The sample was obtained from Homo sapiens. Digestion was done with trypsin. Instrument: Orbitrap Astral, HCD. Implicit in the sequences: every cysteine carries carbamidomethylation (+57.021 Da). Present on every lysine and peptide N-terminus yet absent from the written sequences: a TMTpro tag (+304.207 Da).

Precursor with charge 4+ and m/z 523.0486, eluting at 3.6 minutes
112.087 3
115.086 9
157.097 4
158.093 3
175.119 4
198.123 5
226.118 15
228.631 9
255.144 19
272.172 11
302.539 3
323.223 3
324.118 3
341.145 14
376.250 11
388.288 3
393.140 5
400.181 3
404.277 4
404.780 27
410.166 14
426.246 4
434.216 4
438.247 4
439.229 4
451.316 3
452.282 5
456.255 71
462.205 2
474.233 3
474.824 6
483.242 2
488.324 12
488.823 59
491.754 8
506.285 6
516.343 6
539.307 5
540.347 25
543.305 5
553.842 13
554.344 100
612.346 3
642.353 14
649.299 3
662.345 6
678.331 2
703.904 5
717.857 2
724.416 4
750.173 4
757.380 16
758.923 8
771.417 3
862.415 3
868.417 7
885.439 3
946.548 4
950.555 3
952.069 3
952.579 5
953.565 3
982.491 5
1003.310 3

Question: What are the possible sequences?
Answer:
* AKPAMPQDSVPSPR, probability 99%

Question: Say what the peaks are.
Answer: 112.087 = Imm-R-NH3, 158.093 = y1-NH3, 175.119 = y1, 198.123 = internal-PQ-CO, 226.118 = internal-PQ, 228.631 = y4²⁺, 255.144 = y2-NH3, 272.172 = y2, 341.145 = internal-PQD, 376.250 = b1, 404.780 = b2²⁺, 434.216 = y8-H2O²⁺, 438.247 = y4-H2O, 439.229 = y4-NH3, 456.255 = y4, 483.242 = y9-NH3²⁺, 488.823 = b4²⁺, 491.754 = y9²⁺, 554.344 = b5²⁺, 642.353 = y6, 724.416 = b8²⁺, 757.380 = y7, 758.923 = b9-H2O²⁺, 868.417 = y8-NH3, 885.439 = y8, 982.491 = y9

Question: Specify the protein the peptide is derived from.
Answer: ATP-citrate synthase (ACLY, P53396), residues 470 to 483.

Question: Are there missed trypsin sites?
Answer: None present.

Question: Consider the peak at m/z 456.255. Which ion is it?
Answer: Ion: y4. m/z: 456.255. Corresponds to the last 4 residues (PSPR), charge 1+.